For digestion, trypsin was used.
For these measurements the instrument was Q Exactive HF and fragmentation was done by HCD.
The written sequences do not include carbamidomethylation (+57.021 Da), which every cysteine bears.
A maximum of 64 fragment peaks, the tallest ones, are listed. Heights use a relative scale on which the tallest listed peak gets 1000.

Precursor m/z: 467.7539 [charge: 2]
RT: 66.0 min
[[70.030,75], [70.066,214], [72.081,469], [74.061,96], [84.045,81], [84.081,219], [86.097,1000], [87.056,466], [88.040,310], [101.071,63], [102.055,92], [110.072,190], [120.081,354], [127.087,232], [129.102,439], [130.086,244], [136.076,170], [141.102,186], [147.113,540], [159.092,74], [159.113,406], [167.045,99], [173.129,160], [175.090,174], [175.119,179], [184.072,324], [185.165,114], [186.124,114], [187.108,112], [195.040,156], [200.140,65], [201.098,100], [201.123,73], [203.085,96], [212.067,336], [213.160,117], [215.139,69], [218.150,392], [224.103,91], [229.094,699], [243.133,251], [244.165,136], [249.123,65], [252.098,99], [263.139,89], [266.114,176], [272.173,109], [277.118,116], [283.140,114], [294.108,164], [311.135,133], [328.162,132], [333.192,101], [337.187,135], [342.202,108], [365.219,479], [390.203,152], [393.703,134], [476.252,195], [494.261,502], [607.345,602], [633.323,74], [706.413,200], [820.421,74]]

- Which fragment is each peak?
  [(72.081, "immonium V"), (84.045, "immonium E-H2O"), (84.081, "immonium K-NH3"), (86.097, "immonium L/I"), (87.056, "a1"), (102.055, "immonium E"), (120.081, "immonium F"), (129.102, "y1-H2O"), (130.086, "y1-NH3"), (147.113, "y1"), (185.165, "internal VI-CO"), (200.140, "y2-H2O"), (201.098, "a2"), (201.123, "y2-NH3"), (212.067, "b2-NH3"), (213.160, "internal VI"), (215.139, "internal IE-CO"), (218.150, "y2"), (229.094, "b2"), (243.133, "internal IE"), (249.123, "internal EF-CO"), (277.118, "internal EF"), (311.135, "b3-NH3"), (328.162, "b3"), (342.202, "internal VIE"), (365.219, "y3"), (390.203, "internal IEF"), (476.252, "y4-H2O"), (494.261, "y4"), (607.345, "y5"), (706.413, "y6")]

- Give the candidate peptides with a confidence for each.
  NNVIEFAK
Conf.: 0.99
Lower-ranked matches: none

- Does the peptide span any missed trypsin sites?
  No site was missed.